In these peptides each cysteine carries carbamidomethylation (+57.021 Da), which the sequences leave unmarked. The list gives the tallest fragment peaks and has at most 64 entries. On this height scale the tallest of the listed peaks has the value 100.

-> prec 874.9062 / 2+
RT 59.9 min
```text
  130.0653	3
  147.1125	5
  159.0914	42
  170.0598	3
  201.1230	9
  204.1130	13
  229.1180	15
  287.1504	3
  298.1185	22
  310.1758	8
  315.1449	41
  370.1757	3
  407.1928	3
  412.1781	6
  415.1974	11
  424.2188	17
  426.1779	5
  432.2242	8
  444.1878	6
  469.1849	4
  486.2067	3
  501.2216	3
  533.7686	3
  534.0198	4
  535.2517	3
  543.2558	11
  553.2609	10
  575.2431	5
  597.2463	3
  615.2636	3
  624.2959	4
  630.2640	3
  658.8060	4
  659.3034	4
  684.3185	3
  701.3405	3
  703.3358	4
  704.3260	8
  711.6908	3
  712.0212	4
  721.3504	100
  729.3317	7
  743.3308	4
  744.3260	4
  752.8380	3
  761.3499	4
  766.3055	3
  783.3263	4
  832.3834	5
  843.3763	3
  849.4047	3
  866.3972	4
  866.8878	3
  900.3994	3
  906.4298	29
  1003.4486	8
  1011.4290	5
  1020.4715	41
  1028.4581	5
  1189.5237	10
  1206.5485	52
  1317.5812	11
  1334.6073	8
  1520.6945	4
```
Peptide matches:
  VEWQWNGQPAENYK - 99%
Error: +1.4 ppm; Bond coverage: 12 of 13; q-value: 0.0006; Observed mass: 1747.798 Da; Peptide ends: one end was not made by the enzyme; Residues whose order the peaks leave open: V1-E2
Fragment annotation:
```text
  130.0653	3 [unknown]
  147.1125	5 [y1]
  159.0914	42 [immonium W]
  170.0598	3 [unknown]
  201.1230	9 [a2]
  204.1130	13 [unknown]
  229.1180	15 [b2]
  287.1504	3 [internal WQ-CO]
  298.1185	22 [unknown]
  310.1758	8 [y2]
  315.1449	41 [internal WQ]
  370.1757	3 [unknown]
  407.1928	3 [y3-NH3]
  412.1781	6 [unknown]
  415.1974	11 [b3]
  424.2188	17 [y3]
  426.1779	5 [internal EWQ-H2O]
  432.2242	8 [unknown]
  444.1878	6 [internal EWQ]
  469.1849	4 [unknown]
  486.2067	3 [internal QWNG]
  501.2216	3 [internal WQW]
  533.7686	3 [unknown]
  534.0198	4 [unknown]
  535.2517	3 [y4-H2O]
  543.2558	11 [b4]
  553.2609	10 [y4]
  575.2431	5 [internal PAENY]
  597.2463	3 [unknown]
  615.2636	3 [internal WQWN]
  624.2959	4 [y5]
  630.2640	3 [internal EWQW]
  658.8060	4 [y11-H2O++]
  659.3034	4 [y11-H2O++ 13C]
  684.3185	3 [unknown]
  701.3405	3 [a5]
  703.3358	4 [y6-H2O]
  704.3260	8 [y6-NH3]
  711.6908	3 [unknown]
  712.0212	4 [unknown]
  721.3504	100 [y6]
  729.3317	7 [b5]
  743.3308	4 [unknown]
  744.3260	4 [unknown]
  752.8380	3 [unknown]
  761.3499	4 [unknown]
  766.3055	3 [unknown]
  783.3263	4 [unknown]
  832.3834	5 [y7-NH3]
  843.3763	3 [b6]
  849.4047	3 [y7]
  866.3972	4 [precursor-NH3++]
  866.8878	3 [unknown]
  900.3994	3 [b7]
  906.4298	29 [y8]
  1003.4486	8 [y9-NH3]
  1011.4290	5 [b8-NH3]
  1020.4715	41 [y9]
  1028.4581	5 [b8]
  1189.5237	10 [y10-NH3]
  1206.5485	52 [y10]
  1317.5812	11 [y11-NH3]
  1334.6073	8 [y11]
  1520.6945	4 [y12]
```

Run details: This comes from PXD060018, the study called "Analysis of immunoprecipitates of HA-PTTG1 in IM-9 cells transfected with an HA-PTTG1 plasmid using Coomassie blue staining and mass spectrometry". Sample source (organism): Homo sapiens. Recorded for this sample: strain: IM-9; material: cells; genotype: overexpression of HA-PTTG1; treatment: anti-HA immunoprecipitation (bait HA-PTTG1); extract: anti-HA agarose immunoprecipitate, SDS-PAGE gel bands. The digestion used trypsin. For these measurements the instrument was LTQ Orbitrap and fragmentation was done by HCD.